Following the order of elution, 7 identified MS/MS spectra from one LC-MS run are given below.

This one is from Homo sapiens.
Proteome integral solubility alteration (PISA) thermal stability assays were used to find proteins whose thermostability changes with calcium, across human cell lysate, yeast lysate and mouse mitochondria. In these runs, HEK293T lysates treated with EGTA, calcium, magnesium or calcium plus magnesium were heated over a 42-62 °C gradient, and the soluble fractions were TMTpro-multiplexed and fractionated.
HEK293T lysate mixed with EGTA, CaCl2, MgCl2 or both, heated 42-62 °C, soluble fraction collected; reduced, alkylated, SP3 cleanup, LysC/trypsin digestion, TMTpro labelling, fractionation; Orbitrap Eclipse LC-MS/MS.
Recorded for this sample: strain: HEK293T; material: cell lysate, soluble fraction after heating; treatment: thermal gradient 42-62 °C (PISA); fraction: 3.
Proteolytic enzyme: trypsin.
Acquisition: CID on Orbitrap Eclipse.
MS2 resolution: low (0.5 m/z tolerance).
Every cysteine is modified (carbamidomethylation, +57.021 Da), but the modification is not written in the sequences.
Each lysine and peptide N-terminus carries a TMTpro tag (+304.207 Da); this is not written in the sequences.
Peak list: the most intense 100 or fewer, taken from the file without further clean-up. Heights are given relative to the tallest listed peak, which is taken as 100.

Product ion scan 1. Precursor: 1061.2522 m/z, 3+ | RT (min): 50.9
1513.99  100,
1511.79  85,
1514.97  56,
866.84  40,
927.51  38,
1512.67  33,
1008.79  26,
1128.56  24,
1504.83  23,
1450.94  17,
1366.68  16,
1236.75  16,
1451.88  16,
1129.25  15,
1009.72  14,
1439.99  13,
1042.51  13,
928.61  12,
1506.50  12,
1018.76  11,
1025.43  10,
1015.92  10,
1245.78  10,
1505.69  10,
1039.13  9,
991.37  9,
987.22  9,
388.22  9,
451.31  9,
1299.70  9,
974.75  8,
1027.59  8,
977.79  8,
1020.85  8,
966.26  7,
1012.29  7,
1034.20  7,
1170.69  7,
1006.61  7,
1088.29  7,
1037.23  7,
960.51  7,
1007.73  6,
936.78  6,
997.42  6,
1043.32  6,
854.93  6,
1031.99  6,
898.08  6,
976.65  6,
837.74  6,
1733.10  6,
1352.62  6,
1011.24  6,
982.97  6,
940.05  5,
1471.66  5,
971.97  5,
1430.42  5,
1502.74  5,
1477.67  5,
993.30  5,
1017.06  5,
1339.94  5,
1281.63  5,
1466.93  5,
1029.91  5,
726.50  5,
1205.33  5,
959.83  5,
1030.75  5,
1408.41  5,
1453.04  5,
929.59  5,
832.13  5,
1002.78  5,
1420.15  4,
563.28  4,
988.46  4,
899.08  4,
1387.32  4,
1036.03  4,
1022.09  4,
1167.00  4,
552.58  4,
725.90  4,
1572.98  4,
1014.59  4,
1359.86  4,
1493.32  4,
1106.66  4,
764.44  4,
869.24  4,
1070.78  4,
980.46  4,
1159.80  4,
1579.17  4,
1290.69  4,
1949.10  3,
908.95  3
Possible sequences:
1. SLAKPETDKEQDSEMEK 0.99
Modified residues: only the fixed ones
Protein: Nuclear autoantigenic sperm protein (NASP, P49321)
Location: 164-180
Species: Homo sapiens
Observed mass: 3180.735 Da
Residues the ladder does not order: S1-K4, T7-D8, S13-E16
Explained peaks: {"866.84": "y_9++", "927.51": "y_5", "1008.79": "b_4", "1128.56": "b_12++", "1450.94": "b_8", "1366.68": "b_16++", "1451.88": "b_8 iso1", "1009.72": "b_4 iso1", "1042.51": "y_6", "928.61": "y_5 iso1", "1025.43": "y_6-NH3", "1039.13": "y_12++", "451.31": "y_1", "1299.70": "y_8", "974.75": "y_11++", "1170.69": "y_7", "1006.61": "b_10++", "1043.32": "y_6 iso1", "1070.78": "b_11++"}

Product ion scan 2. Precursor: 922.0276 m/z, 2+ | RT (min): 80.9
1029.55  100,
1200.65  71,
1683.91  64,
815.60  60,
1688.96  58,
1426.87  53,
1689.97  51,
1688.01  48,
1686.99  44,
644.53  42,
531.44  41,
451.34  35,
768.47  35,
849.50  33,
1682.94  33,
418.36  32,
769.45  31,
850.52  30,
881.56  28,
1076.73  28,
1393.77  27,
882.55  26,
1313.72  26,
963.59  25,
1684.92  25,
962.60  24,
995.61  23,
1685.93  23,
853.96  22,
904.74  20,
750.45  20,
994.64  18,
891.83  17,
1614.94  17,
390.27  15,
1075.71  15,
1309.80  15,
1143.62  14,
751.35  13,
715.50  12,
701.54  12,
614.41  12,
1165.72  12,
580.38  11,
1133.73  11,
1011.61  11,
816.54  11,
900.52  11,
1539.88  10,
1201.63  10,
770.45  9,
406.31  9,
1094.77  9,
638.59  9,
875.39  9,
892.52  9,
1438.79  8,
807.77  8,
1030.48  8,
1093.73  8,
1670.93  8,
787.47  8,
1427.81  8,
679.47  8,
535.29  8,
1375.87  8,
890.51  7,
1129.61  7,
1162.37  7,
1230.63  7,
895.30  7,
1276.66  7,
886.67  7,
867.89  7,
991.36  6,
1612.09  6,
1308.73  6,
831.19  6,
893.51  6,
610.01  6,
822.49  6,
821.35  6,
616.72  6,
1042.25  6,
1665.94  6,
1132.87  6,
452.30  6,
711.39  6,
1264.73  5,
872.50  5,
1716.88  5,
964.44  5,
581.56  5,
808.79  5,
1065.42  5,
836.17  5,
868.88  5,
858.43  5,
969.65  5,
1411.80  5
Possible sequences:
1. TEGSAVILGMEK 0.90
Modified residues: only the fixed ones
Protein: Very large A-kinase anchor protein (CRYBG3, Q68DQ2)
Location: 1609-1620
Species: Homo sapiens
Observed mass: 1842.041 Da
Residues the ladder does not order: G3-S4
Explained peaks: {"451.34": "y_1", "768.47": "y_4", "849.50": "b_6", "881.56": "y_5", "1076.73": "y_7-NH3", "962.60": "b_7", "750.45": "b_5", "994.64": "y_6", "1075.71": "b_8", "580.38": "y_2", "406.31": "b_1", "1093.73": "y_7", "679.47": "b_4", "535.29": "b_2", "1308.73": "y_10", "1132.87": "b_9", "452.30": "y_1 iso1", "711.39": "y_3", "581.56": "y_2 iso1"}

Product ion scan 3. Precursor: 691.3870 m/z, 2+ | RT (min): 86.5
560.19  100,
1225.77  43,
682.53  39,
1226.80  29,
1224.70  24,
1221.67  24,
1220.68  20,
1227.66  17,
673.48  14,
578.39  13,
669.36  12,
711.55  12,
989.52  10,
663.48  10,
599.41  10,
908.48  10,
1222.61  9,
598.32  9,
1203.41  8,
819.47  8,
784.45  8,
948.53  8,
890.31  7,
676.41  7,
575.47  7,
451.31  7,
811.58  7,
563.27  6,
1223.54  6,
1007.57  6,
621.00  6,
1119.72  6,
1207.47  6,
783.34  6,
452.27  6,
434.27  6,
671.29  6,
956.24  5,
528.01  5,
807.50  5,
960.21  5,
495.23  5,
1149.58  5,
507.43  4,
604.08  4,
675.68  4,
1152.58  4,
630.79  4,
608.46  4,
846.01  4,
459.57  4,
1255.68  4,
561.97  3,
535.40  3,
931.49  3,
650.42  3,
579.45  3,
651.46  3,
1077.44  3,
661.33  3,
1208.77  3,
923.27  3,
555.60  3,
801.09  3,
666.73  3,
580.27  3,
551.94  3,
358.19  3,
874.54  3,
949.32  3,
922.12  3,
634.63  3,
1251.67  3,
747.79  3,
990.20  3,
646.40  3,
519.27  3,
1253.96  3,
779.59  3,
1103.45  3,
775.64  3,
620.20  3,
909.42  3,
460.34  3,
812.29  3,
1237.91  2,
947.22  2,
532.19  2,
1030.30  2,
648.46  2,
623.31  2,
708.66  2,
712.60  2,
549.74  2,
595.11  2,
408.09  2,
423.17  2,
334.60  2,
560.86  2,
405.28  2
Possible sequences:
1. EELMTVLSR 0.90
Modified residues: only the fixed ones
Protein: Laminin subunit alpha-3 (LAMA3, Q16787)
Location: 1604-1612
Species: Homo sapiens
Observed mass: 1380.759 Da
Residues the ladder does not order: L7-R9
Explained peaks: {"682.53": "parent-H2O++", "989.52": "b_6-H2O", "908.48": "b_5", "819.47": "y_7", "948.53": "y_8", "676.41": "b_3", "563.27": "b_2", "1007.57": "b_6", "434.27": "b_1", "807.50": "b_4", "535.40": "a_2", "931.49": "y_8-NH3", "358.19": "y_3-NH3", "909.42": "b_5 iso1", "648.46": "a_3"}

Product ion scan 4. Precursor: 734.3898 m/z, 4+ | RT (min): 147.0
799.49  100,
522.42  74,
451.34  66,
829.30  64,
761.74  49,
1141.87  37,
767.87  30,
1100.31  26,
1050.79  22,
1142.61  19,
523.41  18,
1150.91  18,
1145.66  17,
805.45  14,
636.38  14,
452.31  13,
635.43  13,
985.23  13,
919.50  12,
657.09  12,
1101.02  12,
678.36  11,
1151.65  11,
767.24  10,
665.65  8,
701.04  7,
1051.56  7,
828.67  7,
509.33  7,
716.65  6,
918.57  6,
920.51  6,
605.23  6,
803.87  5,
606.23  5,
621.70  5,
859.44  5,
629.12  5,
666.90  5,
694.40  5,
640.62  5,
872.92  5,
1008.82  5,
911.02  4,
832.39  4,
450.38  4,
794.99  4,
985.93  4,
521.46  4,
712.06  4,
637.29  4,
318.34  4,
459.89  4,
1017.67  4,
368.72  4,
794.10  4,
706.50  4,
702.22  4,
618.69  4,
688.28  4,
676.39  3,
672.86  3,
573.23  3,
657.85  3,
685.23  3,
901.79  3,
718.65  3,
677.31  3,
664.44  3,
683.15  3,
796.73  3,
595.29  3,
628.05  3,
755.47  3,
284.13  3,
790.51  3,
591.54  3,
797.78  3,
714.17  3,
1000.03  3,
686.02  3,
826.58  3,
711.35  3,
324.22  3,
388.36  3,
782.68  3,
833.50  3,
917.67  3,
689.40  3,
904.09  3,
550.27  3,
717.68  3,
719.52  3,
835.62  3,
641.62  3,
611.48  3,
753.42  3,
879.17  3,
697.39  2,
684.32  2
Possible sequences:
1. VTMPGEPVDVACGVDHMVTLAK 0.99
Modified residues: only the fixed ones
Protein: RCC1-like G exchanging factor-like protein (RCC1L, Q96I51)
Location: 440-461
Species: Homo sapiens
Observed mass: 2933.530 Da
Residues the ladder does not order: V1-M3, P4-G5, P7-V10, C12-H16
Explained peaks: {"522.42": "y_2", "451.34": "y_1", "767.87": "y_11++", "1100.31": "b_18++", "1050.79": "b_17++", "523.41": "y_2 iso1", "1150.91": "b_19++", "636.38": "b_3", "452.31": "y_1 iso1", "635.43": "y_3", "985.23": "b_16++", "919.50": "b_6", "767.24": "y_19+++", "665.65": "b_10++", "920.51": "b_6 iso1", "637.29": "b_3 iso1", "790.51": "b_5", "835.62": "y_5"}

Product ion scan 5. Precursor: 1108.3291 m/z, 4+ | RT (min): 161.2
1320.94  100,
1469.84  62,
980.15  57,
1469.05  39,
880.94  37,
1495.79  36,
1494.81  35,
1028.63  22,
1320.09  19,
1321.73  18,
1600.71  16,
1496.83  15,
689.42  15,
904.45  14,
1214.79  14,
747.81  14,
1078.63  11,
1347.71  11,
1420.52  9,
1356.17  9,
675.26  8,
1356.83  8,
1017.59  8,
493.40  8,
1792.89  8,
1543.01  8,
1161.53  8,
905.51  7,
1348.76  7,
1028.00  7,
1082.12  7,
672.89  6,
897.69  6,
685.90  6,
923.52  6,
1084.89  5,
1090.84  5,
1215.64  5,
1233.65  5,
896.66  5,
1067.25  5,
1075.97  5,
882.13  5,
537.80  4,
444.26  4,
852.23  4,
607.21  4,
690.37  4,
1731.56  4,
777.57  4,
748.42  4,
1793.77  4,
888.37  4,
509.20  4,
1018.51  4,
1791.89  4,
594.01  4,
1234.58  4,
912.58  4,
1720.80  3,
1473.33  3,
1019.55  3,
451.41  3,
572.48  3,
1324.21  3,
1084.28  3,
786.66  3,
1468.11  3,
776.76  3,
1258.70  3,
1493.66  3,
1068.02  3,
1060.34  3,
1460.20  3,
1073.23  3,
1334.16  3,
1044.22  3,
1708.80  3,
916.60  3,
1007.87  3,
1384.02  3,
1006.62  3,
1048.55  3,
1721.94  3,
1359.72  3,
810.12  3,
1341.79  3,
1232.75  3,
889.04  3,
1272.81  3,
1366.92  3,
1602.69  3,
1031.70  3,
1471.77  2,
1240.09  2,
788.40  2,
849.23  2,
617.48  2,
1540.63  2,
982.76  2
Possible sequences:
1. STPVSQLGSADFPEAPDPFQPLGADSGDPFQSKK 0.90
Modified residues: only the fixed ones
Protein: Epidermal growth factor receptor substrate 15-like 1 (EPS15L1, Q9UBC2)
Location: 796-829
Species: Homo sapiens
Observed mass: 4429.287 Da
Residues the ladder does not order: S1-T2, P3-V4, S5-L7, G8-A10, P16-K33
Explained peaks: {"1469.05": "y_22++", "880.94": "y_19+++", "1495.79": "b_12 iso1", "1494.81": "b_12", "1320.09": "y_19++", "689.42": "b_4", "904.45": "b_6 or y_20+++", "747.81": "b_12++", "1347.71": "b_11", "1420.52": "y_21++", "1356.17": "y_20++", "1017.59": "b_7", "493.40": "b_2", "690.37": "b_4 iso1", "1018.51": "b_7 iso1", "1791.89": "b_15", "1720.80": "b_14", "451.41": "y_1", "1232.75": "b_10"}

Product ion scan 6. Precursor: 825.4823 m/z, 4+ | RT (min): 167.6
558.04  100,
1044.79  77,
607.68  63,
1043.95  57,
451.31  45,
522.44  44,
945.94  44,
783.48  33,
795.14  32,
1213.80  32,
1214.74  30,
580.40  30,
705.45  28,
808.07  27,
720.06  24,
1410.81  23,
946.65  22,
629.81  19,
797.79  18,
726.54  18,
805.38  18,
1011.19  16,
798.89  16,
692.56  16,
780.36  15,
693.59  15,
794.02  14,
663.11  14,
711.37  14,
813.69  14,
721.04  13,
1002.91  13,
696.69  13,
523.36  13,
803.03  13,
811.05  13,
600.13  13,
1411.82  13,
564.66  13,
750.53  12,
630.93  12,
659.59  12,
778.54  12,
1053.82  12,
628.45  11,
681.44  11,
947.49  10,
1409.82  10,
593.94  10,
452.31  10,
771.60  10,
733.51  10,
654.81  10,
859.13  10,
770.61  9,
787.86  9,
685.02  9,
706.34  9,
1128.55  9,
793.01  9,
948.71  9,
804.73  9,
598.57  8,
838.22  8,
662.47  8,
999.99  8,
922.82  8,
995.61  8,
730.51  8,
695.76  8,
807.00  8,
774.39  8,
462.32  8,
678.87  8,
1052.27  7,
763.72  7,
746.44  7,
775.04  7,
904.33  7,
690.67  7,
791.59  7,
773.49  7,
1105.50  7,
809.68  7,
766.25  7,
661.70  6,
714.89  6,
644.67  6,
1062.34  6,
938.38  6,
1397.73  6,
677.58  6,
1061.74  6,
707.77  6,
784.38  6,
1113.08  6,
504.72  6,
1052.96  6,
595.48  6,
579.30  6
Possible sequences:
1. LLQQQQAVPVPPAPSSPPPLWAGLAK 0.99
Modified residues: only the fixed ones
Protein: GRB10-interacting GYF protein 1 (GIGYF1, O75420)
Location: 741-766
Species: Homo sapiens
Observed mass: 3297.900 Da
Residues the ladder does not order: L1-Q3, Q4-A7, P9-V10, P11-A13, P14-S16, P19-A22, G23-L24
Explained peaks: {"558.04": "b_7++", "1044.79": "y_7-H2O", "607.68": "b_8++", "1043.95": "y_18++", "451.31": "y_1", "522.44": "y_2", "945.94": "y_16++", "1213.80": "b_8", "1214.74": "b_8 iso1", "580.40": "y_8++", "692.56": "y_4", "523.36": "y_2 iso1", "659.59": "b_3", "1409.82": "b_10", "452.31": "y_1 iso1", "838.22": "b_13++", "677.58": "y_10++", "1061.74": "b_18-H2O++"}

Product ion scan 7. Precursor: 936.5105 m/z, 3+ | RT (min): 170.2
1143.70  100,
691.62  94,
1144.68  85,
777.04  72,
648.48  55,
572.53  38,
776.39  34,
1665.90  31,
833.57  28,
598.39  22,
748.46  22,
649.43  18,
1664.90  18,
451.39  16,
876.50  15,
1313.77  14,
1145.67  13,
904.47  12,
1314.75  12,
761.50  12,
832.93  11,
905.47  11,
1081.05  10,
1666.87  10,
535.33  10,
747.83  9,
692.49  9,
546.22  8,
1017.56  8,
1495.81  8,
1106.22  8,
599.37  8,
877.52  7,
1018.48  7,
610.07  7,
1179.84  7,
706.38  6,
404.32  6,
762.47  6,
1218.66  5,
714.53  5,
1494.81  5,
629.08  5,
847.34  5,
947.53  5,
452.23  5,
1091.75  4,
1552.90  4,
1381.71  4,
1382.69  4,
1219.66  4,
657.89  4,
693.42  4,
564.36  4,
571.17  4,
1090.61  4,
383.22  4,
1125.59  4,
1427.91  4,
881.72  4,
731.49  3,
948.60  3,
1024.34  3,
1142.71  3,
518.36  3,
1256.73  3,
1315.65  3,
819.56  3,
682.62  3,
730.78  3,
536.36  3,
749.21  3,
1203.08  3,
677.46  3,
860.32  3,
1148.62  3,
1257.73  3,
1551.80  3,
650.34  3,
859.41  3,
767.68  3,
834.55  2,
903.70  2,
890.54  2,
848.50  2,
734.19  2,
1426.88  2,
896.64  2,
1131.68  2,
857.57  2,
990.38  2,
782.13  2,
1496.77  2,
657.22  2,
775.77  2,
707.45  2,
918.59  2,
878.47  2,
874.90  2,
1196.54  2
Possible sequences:
1. VMLPGQCQYLGLPVADYFK 0.99
Modified residues: only the fixed ones
Protein: ERI1 exoribonuclease 3 (ERI3, O43414)
Location: 252-270
Species: Homo sapiens
Observed mass: 2806.510 Da
Residues the ladder does not order: P4-C7, P13-V14
Explained peaks: {"1143.70": "y_7", "691.62": "b_9++", "1144.68": "y_7 iso1", "648.48": "b_3", "572.53": "y_7++", "776.39": "b_11++", "598.39": "y_2", "649.43": "b_3 iso1", "1664.90": "b_12", "451.39": "y_1", "876.50": "y_4", "1313.77": "y_9", "1314.75": "y_9 iso1", "761.50": "y_3", "832.93": "b_12++", "1081.05": "y_16++", "535.33": "b_2", "747.83": "b_10++", "599.37": "y_2 iso1", "877.52": "y_4 iso1", "404.32": "b_1", "762.47": "y_3 iso1", "1218.66": "b_8", "1494.81": "b_10", "947.53": "y_5", "452.23": "y_1 iso1", "1381.71": "b_9", "1382.69": "b_9 iso1", "1219.66": "b_8 iso1", "1090.61": "b_7", "948.60": "y_5 iso1", "1256.73": "y_8", "536.36": "b_2 iso1", "1257.73": "y_8 iso1", "1551.80": "b_11", "1426.88": "y_10"}